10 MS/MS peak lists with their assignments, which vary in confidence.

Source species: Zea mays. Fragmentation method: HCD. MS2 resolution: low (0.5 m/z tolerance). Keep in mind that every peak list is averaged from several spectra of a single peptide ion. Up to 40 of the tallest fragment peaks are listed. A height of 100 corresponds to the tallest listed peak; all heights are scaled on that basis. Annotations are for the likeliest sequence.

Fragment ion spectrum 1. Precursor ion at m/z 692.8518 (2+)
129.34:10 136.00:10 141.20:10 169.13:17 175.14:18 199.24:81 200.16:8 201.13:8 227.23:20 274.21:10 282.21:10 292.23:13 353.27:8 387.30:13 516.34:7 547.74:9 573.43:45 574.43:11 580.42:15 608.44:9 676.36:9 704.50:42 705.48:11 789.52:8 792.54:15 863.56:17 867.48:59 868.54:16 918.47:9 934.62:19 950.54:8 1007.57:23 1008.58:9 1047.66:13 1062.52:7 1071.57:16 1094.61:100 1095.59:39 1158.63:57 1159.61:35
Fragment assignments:
* 175.14 = y1
* 274.21 = y2
* 387.30 = y3
* 516.34 = y4
* 573.43 = y5
* 704.50 = y6
* 867.48 = y7
* 1071.57 = y9
* 1158.63 = y10
* 227.23 = b2
* 353.27 = b4-H2O
* 199.24 = a2
* 136.00 = imm Y
* 574.43 = y5 iso1
* 705.48 = y6 iso1
* 868.54 = y7 iso1
* 1159.61 = y10 iso1
Possible sequences:
1. LISGM(ox)YMGEIVR, 99%
Explained intensity: 54%

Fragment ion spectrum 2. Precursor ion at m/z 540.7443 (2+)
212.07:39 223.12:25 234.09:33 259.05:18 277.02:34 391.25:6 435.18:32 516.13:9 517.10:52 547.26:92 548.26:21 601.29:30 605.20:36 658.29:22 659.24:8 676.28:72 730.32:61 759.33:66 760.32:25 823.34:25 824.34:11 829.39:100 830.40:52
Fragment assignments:
* 547.26 = y5
* 676.28 = y6
* 823.34 = y7
* 658.29 = y6-H2O
* 516.13 = b4-H2O
* 548.26 = y5 iso1
* 659.24 = y6-H2O iso1
* 824.34 = y7 iso1
Possible sequences:
1. QEM(ox)ELMAGR, 90%
Explained intensity: 30%

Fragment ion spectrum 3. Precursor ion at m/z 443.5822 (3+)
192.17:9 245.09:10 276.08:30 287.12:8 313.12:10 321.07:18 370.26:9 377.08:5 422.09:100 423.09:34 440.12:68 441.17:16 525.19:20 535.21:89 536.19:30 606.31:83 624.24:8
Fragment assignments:
* 606.31 = y6
* 440.12 = b4
* 370.26 = y4-H2O
* 321.07 = b3-H2O
* 422.09 = b4-H2O
* 535.21 = b5-H2O
* 525.19 = a5
* 423.09 = b4-H2O iso1
* 441.17 = b4 iso1
* 536.19 = b5-H2O iso1
Possible sequences:
1. NHSTIVAFAIGAK, 60%

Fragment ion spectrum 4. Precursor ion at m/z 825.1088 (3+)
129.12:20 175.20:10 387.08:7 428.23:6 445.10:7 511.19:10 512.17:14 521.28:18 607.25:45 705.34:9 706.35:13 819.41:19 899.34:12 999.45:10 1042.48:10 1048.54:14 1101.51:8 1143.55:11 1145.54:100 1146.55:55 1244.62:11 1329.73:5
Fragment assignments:
* 521.28 = y5
* 705.34 = y7
* 819.41 = y8
* 1048.54 = y11
* 1145.54 = y12
* 1244.62 = y13
* 511.19 = b5
* 1101.51 = b11
* 129.12 = y1-H2O
* 1146.55 = y12 iso1
Possible sequences:
1. LALVNVEGTGM(ox)AGVPGTANAIFGAVK, 90%
Explained intensity: 64%; Protein match: Bifunctional aspartokinase/homoserine dehydrogenase 1, chloroplastic (AKHSDH1, P49079)

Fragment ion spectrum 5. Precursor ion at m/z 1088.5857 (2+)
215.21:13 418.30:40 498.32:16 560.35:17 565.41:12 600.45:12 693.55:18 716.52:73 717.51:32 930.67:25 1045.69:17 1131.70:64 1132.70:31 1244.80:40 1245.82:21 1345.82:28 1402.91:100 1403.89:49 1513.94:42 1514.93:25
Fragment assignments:
* 418.30 = y4
* 716.52 = y7
* 930.67 = y9
* 1131.70 = y11
* 1244.80 = y12
* 1345.82 = y13
* 1402.91 = y14
* 215.21 = b2
* 1045.69 = b10
* 1513.94 = y15-NH3
* 717.51 = y7 iso1
* 1245.82 = y12 iso1
* 1403.89 = y14 iso1
* 1514.93 = y15-NH3 iso1
Possible sequences:
1. LTGM(ox)NLQGTLSNTIGQLSALK, 90%
Explained intensity: 84%

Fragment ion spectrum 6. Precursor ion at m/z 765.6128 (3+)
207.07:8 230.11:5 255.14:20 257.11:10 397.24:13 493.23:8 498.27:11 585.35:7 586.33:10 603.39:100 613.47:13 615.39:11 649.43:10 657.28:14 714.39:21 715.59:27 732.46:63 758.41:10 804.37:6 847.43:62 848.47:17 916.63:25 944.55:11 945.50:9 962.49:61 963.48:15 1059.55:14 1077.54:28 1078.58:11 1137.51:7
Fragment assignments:
* 603.39 = y5
* 732.46 = y6
* 847.43 = y7
* 962.49 = y8
* 1077.54 = y9
* 257.11 = y2-NH3
* 498.27 = y4-H2O
* 585.35 = y5-H2O
* 586.33 = y5-NH3
* 714.39 = y6-H2O
* 944.55 = y8-H2O
* 230.11 = b4-H3PO4++
* 804.37 = b7-H3PO4
* 848.47 = y7 iso1
* 963.48 = y8 iso1
* 1078.58 = y9 iso1
Possible sequences:
1. M(ox)S(ph)KDNDDDSNDDDESELVR, 60%
2. M(ox)SKDNDDDS(ph)NDDDESELVR, 30%

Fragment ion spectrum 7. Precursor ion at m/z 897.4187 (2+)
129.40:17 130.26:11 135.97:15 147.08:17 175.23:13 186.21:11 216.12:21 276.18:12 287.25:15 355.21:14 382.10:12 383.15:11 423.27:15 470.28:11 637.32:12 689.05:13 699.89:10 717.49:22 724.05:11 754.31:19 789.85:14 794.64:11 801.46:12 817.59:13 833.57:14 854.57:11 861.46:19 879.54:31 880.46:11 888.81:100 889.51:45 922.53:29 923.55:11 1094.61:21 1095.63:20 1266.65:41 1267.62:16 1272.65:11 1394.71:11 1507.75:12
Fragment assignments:
* 147.08 = y1
* 276.18 = y2
* 423.27 = y3
* 637.32 = y5
* 922.53 = y7
* 1094.61 = y9
* 1266.65 = y11
* 1394.71 = y12
* 1507.75 = y13
* 754.31 = y13++
* 789.85 = y14++
* 833.57 = y15++
* 216.12 = b2
* 287.25 = b3
* 1272.65 = b12
* 689.05 = y12-H2O++
* 888.81 = precursor-H2O++
* 923.55 = y7 iso1
* 1267.62 = y11 iso1
Possible sequences:
1. QSALQGDGDERDVFEK, 99%
Explained intensity: 55%

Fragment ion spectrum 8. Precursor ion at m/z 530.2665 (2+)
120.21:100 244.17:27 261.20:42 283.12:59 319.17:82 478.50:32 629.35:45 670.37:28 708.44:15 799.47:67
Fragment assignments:
* 261.20 = y2
* 319.17 = b3
* 799.47 = b7
* 244.17 = b2-H2O or y2-NH3
* 120.21 = imm F
Possible sequences:
1. NFGLFYGNK, 65%

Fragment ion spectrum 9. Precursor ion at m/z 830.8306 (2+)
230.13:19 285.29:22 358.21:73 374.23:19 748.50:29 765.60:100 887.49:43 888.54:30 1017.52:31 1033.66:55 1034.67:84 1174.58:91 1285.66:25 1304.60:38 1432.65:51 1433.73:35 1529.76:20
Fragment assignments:
* 887.49 = y7
* 1174.58 = y10
* 1432.65 = y12
* 1529.76 = y13
* 765.60 = y13++
* 358.21 = b3
* 1285.66 = y11-H2O
* 888.54 = y7 iso1
* 1433.73 = y12 iso1
Possible sequences:
1. MPEESAEMDMSEFK, 90%
Explained intensity: 61%

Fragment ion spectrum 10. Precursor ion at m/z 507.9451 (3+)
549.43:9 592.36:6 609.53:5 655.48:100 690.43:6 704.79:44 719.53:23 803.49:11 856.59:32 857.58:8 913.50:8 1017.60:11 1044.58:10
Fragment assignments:
* 549.43 = y5
* 719.53 = y7
* 856.59 = y8
* 655.48 = y12++
* 704.79 = y13++
* 803.49 = b7
* 857.58 = y8 iso1
Possible sequences:
1. LVGVHC(cam)HLGSTITK, 90%
Explained intensity: 83%